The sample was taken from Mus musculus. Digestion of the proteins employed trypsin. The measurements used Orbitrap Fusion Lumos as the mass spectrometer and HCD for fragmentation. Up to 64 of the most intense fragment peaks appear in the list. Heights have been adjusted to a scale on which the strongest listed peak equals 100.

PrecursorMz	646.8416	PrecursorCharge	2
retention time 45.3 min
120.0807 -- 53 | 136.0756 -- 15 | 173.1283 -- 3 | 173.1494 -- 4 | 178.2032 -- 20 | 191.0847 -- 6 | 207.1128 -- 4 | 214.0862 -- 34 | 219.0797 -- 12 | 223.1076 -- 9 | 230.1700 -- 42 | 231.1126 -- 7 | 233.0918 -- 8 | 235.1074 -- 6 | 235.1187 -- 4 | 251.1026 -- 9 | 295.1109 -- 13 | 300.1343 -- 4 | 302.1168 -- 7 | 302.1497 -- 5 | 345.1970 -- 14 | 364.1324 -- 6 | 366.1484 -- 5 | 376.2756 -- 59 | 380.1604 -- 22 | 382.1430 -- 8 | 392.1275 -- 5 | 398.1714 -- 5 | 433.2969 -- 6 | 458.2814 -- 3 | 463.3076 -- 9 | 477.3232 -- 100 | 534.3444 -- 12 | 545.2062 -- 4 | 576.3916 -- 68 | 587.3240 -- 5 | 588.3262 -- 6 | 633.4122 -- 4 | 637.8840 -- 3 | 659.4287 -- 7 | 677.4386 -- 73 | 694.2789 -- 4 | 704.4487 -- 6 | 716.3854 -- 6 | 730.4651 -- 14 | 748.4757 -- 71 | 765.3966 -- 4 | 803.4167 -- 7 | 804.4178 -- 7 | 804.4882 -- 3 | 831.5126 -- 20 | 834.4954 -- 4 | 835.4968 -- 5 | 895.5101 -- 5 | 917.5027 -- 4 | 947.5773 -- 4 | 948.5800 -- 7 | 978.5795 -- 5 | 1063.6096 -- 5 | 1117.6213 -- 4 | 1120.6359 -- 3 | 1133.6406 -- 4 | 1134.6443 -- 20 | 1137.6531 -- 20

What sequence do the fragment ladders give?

Taking the precursor at m/z 646.8416 with its charge of 2+, we get a neutral mass of 1291.669 Da.

We read the y series from the C-terminus, starting from water plus a proton (19.018):
y1 376.2756: +357.2578 = K(+229.16)
y2 477.3232: +101.0476 = T
y3 576.3916: +99.0684 = V
y4 677.4386: +101.0470 = T
y5 748.4757: +71.0371 = A
y6 895.5101: +147.0344 = M(+15.99)
From: last y ion; to: whole peptide (MH+); difference: 397.17 = a stretch that the mass alone does not identify

b series, read from the N-terminus, beginning at a proton (1.007):
b2 251.1026: +250.0953 = a gap, perhaps S + Y
b3 398.1714: +147.0688 = F
b4 545.2062: +147.0348 = M(+15.99)

These steps get as far as {250.0953}FM(ox)ATVTK(tmt), leaving the gaps open.

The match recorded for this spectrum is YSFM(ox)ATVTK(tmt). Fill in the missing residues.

Gap 250.0953 -> YS (250.095)
Peptide mass: 1291.669 Da (calculated).

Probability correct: 0.99
Fragment assignments:
- 120.0807: imm(F)
- 136.0756: imm(Y)
- 191.0847: internal-M(ox)A-28
- 207.1128: internal-SF-28
- 219.0797: internal-M(ox)A
- 223.1076: a2
- 230.1700: whole tag
- 233.0918: b2-18
- 235.1074: internal-SF
- 251.1026: b2
- 295.1109: internal-FM(ox)
- 364.1324: internal-SFM(ox)-18
- 366.1484: internal-FM(ox)A
- 376.2756: y1
- 380.1604: b3-18
- 382.1430: internal-SFM(ox)
- 398.1714: b3
- 477.3232: y2
- 545.2062: b4
- 576.3916: y3
- 659.4287: y4-18
- 677.4386: y4
- 730.4651: y5-18
- 748.4757: y5
- 831.5126: y6-64
- 895.5101: y6
- 978.5795: y7-64